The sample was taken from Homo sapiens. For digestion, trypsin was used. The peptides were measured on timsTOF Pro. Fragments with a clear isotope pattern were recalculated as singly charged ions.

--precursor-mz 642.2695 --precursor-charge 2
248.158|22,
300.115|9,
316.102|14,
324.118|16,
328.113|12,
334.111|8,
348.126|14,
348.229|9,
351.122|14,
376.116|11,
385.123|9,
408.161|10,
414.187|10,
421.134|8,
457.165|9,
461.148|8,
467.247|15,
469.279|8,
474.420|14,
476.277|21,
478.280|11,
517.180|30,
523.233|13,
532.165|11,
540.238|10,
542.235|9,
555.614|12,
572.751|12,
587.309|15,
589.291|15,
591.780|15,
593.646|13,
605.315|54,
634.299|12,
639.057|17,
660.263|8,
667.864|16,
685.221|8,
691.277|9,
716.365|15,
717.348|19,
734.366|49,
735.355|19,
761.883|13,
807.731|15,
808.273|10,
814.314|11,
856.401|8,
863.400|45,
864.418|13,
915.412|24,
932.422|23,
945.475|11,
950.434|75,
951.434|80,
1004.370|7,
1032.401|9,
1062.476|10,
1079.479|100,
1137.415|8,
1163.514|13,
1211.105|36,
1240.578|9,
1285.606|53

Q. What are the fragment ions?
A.
248.158	y2
316.102	b3-H2O
334.111	b3
421.134	b4
476.277	y4
517.180	int(EEEE)
532.165	b5-H2O
540.238	y9++
587.309	y5-H2O
605.315	y5
734.366	y6
808.273	b7
863.400	y7
932.422	y8-H2O
950.434	y8
951.434	y8 iso1
1079.479	y9
1137.415	b10
1163.514	y10-NH3

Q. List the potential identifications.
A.
  CTESEEEEVTK 99%

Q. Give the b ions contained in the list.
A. b3, b4, b7 and b10.

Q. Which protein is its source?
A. Ubiquitin carboxyl-terminal hydrolase 14 (USP14, P54578), residues 257 to 267.

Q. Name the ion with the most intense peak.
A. The identity of the m/z 1079.479 peak is y9: the last 9 residues (ESEEEEVTK), charge 1+.